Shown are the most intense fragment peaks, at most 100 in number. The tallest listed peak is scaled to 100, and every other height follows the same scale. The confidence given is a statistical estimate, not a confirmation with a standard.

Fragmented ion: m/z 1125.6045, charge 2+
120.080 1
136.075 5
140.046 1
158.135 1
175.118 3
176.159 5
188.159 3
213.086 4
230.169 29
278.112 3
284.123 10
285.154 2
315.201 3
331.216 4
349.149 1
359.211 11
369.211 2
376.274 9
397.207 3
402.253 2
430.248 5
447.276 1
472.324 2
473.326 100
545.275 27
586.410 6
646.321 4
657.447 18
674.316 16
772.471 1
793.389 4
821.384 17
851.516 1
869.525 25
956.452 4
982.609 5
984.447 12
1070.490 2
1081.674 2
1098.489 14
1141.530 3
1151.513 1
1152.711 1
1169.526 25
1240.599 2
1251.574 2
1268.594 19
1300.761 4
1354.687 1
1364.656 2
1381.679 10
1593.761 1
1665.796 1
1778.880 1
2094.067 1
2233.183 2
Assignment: (tmt)-EADEFYNAVIPDALPK(tmt)
How sure: very strong, 99%
Mods: a TMT 6/10/11-plex tag on the N-terminus and a TMT 6/10/11-plex tag on K16
Elemental formula: C98[13C]8H162N20[15N]2O31
Precursor mass error: -1.8 ppm
Intensity explained: 93%
Cleavages seen: 15 of 15
Protein match: Mannosylglycerate hydrolase MGH1-like glycoside hydrolase domain-containing protein (NEMVEDRAFT_v1g208515, A7S8Q7)
Protein positions: 368-383
Interpreted peaks: imm F 120.080, imm Y 136.075, int. PD 213.086, intact tag 230.169, int. YN 278.112, int. PDA 284.123, int. NAV 285.154, a1 331.216, int. YNA 349.149, b1 359.211, y1 376.274, int. IPDA 397.207, a2 402.253, b2 430.248, y2 473.326, b3 545.275, y3 586.410, a4 646.321, y4 657.447, b4 674.316, y5 772.471, a5 793.389, b5 821.384, y6-H2O 851.516, y6 869.525, a6 956.452, y7 982.609, b6 984.447, a7 1070.490, y8 1081.674, b7 1098.489, a8 1141.530, b8-H2O 1151.513, y9 1152.711, b8 1169.526, a9 1240.599, b9-NH3 1251.574, b9 1268.594, b10-NH3 1364.656, b10 1381.679, b12 1593.761

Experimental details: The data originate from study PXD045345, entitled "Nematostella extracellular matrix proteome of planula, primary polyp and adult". The material is from Nematostella vectensis. Conditions of this sample: material: decellularized mesoglea (extracellular matrix). The proteins were cleaved with trypsin. The spectra were recorded on Q Exactive.